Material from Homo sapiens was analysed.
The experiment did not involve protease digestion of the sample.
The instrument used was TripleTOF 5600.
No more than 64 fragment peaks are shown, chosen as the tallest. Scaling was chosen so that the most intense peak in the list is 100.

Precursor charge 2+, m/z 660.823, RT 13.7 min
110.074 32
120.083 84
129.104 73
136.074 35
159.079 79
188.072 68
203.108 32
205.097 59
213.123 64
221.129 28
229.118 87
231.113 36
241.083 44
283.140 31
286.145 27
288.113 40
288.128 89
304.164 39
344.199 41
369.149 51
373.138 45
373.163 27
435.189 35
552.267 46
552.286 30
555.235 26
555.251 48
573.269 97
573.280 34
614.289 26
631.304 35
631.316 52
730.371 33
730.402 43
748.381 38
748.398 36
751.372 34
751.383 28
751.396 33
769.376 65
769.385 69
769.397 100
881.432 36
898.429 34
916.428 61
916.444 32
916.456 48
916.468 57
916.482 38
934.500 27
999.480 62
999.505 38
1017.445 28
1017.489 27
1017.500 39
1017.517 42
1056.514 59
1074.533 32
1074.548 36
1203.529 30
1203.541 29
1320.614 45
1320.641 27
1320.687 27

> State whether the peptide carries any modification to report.
None.

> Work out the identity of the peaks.
552.267: y5; 748.381: y7 +PV; 573.269: b6; 769.385: b8 +PV; 916.456: b9 +F; 1017.500: b10 +T; 1074.533: b11 +G; 1203.541: b12 +E; 229.118: y2-H2O; 286.145: y3-H2O; 730.371: y7-H2O; 1017.517: y10-NH3; 1074.548: y11-NH3; 555.251: b6-H2O; 751.372: b8-H2O; 898.429: b9-H2O; 999.480: b10-H2O; 1056.514: b11-H2O; 1320.641: parent; 344.199: internal PVF; 435.189: internal FTGE; 120.083: imm F

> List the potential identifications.
NDGKGTPVFTGEV
P(correct): 99%

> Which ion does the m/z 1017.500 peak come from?
m/z 1017.500, ion b10, the first 10 residues (NDGKGTPVFT), charge 1+.

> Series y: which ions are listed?
y5 and y7.

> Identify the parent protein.
Cation-independent mannose-6-phosphate receptor (IGF2R, P11717), residues 440 to 452.